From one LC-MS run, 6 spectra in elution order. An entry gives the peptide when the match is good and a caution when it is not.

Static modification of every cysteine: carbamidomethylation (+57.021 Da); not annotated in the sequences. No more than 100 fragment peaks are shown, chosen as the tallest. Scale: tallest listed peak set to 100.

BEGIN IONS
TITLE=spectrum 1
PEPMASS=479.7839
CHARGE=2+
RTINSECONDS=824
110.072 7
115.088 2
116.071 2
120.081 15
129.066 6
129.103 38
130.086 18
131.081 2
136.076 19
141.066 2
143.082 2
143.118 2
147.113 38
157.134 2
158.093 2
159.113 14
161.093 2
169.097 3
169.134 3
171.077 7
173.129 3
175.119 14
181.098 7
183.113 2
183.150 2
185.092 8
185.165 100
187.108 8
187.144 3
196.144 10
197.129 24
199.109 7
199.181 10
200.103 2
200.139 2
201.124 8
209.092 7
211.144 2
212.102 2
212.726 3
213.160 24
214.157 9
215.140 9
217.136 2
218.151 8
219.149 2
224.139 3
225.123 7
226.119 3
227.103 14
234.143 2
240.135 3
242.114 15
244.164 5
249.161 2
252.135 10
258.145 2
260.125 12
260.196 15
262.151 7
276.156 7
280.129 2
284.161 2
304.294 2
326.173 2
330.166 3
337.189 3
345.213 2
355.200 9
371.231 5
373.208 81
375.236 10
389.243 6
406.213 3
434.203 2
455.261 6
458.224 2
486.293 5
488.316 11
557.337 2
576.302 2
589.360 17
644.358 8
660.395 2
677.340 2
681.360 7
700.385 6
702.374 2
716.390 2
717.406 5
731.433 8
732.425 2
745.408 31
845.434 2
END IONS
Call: VITSALPEK via the M+1 peak
Posterior probability: 98%
Labelled peaks:
y(1)+	147.11
y(2)+	276.16
y(3)+	373.21
y(4)+	486.29
y(6)+	644.36
y(7)+	745.41
b(2)+	213.16
y(1)-H2O+	129.10
y(1)-NH3+	130.09
y(2)-H2O+	258.15
y(3)-H2O+	355.20
a(2)+	185.17
int TSA-H2O	242.11
int TSA	260.13

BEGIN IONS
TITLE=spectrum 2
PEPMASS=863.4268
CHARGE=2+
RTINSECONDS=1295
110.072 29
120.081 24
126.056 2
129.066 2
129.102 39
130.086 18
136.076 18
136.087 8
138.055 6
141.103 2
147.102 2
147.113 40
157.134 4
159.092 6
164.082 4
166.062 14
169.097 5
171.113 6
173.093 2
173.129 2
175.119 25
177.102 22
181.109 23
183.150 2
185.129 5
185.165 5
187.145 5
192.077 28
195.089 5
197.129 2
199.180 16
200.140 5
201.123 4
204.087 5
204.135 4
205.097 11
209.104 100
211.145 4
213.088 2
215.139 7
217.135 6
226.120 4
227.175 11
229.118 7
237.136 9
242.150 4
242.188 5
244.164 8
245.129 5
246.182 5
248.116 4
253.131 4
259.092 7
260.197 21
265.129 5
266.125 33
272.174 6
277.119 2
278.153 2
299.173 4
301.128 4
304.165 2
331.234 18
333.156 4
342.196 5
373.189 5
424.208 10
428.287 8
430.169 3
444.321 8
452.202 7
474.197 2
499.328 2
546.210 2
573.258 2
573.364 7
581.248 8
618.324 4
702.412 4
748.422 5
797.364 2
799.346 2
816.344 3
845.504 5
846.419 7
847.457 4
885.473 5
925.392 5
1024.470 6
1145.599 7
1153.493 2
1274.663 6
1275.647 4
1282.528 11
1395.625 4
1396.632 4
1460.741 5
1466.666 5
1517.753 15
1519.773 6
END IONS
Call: unassigned

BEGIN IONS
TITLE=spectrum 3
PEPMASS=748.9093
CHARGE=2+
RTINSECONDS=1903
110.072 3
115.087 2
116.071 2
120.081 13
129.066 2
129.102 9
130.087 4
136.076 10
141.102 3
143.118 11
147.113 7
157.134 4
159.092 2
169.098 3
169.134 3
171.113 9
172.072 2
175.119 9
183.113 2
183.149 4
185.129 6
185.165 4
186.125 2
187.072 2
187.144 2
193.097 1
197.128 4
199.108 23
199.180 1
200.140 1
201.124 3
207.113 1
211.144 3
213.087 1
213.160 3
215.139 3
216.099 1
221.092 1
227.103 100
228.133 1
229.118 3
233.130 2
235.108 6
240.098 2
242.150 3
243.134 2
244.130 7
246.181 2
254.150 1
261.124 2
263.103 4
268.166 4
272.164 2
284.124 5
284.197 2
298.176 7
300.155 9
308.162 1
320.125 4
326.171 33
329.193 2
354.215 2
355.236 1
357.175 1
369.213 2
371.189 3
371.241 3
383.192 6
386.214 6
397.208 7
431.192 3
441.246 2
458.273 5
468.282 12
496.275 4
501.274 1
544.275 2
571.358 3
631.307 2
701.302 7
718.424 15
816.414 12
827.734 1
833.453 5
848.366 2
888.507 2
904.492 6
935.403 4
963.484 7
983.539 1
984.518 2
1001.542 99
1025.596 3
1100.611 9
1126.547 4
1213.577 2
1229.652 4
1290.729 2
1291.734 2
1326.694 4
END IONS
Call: no confident match

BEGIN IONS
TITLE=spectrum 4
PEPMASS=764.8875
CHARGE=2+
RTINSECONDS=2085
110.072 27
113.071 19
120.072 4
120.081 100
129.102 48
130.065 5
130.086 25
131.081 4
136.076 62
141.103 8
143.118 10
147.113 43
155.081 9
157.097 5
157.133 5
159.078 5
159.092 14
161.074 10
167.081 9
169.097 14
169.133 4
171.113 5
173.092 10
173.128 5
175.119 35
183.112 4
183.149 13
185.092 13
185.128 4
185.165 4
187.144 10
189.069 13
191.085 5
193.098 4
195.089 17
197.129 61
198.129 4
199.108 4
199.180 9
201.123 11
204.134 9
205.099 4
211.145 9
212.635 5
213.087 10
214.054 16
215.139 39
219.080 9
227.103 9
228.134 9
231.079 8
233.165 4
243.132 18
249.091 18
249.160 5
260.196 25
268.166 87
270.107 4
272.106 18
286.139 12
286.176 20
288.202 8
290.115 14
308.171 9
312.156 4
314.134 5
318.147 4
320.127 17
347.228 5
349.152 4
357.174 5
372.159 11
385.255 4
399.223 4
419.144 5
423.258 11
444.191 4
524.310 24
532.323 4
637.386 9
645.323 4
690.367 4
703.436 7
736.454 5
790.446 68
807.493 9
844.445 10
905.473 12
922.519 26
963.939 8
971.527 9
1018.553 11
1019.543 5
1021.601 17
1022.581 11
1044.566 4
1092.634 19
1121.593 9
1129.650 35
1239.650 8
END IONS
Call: no reliable match

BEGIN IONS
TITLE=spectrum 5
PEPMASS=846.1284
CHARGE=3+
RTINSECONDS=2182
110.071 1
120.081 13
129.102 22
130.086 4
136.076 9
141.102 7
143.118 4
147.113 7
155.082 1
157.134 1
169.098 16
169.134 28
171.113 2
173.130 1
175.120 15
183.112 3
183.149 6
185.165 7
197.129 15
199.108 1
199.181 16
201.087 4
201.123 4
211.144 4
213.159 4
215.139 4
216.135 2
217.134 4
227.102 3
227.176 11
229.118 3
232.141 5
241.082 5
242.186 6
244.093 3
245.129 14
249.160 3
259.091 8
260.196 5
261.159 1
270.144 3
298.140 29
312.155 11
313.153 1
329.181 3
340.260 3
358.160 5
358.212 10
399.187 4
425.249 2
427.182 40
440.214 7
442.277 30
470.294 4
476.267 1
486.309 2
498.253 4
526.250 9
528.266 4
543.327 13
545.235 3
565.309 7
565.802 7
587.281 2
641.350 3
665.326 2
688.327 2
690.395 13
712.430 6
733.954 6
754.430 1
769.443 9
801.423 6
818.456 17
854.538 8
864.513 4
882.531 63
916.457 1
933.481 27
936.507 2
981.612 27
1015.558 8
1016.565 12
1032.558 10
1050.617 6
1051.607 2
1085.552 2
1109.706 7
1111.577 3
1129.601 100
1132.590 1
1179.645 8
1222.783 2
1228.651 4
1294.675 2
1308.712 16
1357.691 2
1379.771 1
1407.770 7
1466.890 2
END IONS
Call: unknown

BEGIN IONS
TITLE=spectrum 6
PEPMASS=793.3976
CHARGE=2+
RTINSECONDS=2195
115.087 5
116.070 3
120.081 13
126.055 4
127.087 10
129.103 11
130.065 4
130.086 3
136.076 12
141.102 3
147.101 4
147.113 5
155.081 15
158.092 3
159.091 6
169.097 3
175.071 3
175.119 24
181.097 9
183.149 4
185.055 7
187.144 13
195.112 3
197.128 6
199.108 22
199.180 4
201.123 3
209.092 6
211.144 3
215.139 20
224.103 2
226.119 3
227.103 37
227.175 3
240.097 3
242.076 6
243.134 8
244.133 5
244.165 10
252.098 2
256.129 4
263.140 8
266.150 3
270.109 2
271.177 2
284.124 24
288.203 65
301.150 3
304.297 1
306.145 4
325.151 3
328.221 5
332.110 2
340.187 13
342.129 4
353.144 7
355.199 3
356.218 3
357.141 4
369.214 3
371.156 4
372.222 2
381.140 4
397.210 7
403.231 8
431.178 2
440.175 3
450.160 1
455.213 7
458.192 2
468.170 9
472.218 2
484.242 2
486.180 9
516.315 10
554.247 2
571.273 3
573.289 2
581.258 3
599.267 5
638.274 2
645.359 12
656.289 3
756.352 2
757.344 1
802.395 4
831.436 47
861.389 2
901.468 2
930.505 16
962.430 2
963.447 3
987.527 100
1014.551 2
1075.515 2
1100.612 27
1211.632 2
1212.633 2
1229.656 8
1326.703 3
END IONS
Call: N(+0.98)SGPELGVWELDLR
Posterior probability: 99%
Labelled peaks:
y(1)+	175.12
y(2)+	288.20
y(3)+	403.23
y(4)+	516.32
y(5)+	645.36
y(6)+	831.44
y(7)+	930.51
y(8)+	987.53
y(9)+	1100.61
y(10)+	1229.66
y(11)+	1326.70
b(4)+	357.14
b(5)+	486.18
b(6)+	599.27
b(7)+	656.29
y(1)-NH3+	158.09
y(2)-NH3+	271.18
y(10)-NH3+	1212.63
b(2)-H2O+	185.06
b(3)-H2O+	242.08
b(5)-H2O+	468.17
b(6)-H2O+	581.26
b(7)-H2O+	638.27
a(2)+	175.07
a(5)+	458.19
a(6)+	571.27
int GP-CO	127.09
int GP	155.08
int PE-CO	199.11
int PE-H2O	209.09
int EL-CO	215.14
int PE	227.10
int EL	243.13
int GPE	284.12
int PEL	340.19
int SGPE	371.16
int GPEL	397.21
int GVWE	472.22
immonium W	159.09

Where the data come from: The protein sample was treated with trypsin for digestion. Acquisition was done on Q Exactive.